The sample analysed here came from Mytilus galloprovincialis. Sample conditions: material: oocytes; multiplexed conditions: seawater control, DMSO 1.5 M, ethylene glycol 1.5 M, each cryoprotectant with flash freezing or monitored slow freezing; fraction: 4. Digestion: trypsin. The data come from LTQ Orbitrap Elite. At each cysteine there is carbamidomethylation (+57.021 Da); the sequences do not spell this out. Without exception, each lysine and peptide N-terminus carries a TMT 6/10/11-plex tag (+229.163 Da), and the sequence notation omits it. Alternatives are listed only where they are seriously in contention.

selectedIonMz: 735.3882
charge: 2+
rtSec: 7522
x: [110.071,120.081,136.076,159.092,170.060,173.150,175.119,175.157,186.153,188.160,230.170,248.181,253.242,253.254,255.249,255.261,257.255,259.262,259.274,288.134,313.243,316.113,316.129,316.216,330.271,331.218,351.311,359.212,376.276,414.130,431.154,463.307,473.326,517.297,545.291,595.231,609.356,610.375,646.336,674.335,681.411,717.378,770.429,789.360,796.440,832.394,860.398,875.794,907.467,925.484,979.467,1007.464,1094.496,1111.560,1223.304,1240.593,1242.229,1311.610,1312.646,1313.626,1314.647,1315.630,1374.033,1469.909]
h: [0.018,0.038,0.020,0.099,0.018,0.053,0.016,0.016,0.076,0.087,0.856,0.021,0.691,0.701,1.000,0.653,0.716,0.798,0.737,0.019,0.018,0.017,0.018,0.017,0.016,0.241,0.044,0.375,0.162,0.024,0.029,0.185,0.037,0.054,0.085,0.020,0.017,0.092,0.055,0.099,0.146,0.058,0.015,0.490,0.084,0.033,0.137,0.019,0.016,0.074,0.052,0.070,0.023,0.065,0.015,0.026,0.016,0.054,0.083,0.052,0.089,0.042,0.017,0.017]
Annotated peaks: immonium F (120.081); immonium W (159.092); intact tag (230.170); EDA internal (316.113); a1 (331.218); b1 (359.212); y1 (376.276); WED internal (431.154); y2 (463.307); a2 (517.297); b2 (545.291); y3 (610.375); a3 (646.336); b3 (674.335); y4 (681.411); b4 (789.360); y5 (796.440); b5 (860.398); y6-H2O (907.467); y6 (925.484); a6 (979.467); b6 (1007.464); b7 (1094.496); y7 (1111.560)
Best match: EWEDAFSK
Match probability: 0.99
Chemical formula: C62[13C]8H102N12[15N]2O20
Theoretical neutral mass: 1468.7604 Da
Explained intensity: 36%
Precursor neutral mass: 1468.762 Da